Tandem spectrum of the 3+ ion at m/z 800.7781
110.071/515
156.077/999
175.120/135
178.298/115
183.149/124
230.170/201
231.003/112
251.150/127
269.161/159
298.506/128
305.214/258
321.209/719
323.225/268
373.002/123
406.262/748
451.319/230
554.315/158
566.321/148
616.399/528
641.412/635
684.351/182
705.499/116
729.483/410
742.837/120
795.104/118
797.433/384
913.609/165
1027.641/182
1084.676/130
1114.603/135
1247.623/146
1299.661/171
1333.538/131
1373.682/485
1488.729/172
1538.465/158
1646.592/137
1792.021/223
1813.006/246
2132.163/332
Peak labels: [(156.077, "y1"), (406.262, "b1"), (616.399, "b3"), (110.071, "imm. H"), (1373.682, "y12"), (729.483, "b4"), (2132.163, "b17"), (305.214, "tag ion"), (1792.021, "b14"), (1027.641, "b7"), (913.609, "b6"), (269.161, "y2"), (251.150, "y2-H2O"), (795.104, "prec-NH3^3")]
Possible identities:
1) [+304.2071]-TPILAINPIDRPGEPENLH, probability 0.90
Calculated monoisotopic mass: 2399.3133 Da
Matched intensity: 50%
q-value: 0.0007
From protein: Titin (Ttn, A2ASS6)
Protein positions: 19879-19897
Stretches of unproven order: P2-I3, A5-I6, P8-E14, P15-N17

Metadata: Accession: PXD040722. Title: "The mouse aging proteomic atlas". The biological source of the sample is Mus musculus. Recorded for this sample: strain: C57BL/6J; genotype: wild type; mixed in run: ages 6, 15, 24 and 30 months. The proteins underwent trypsin digestion. Spectra were acquired on Orbitrap Fusion Lumos.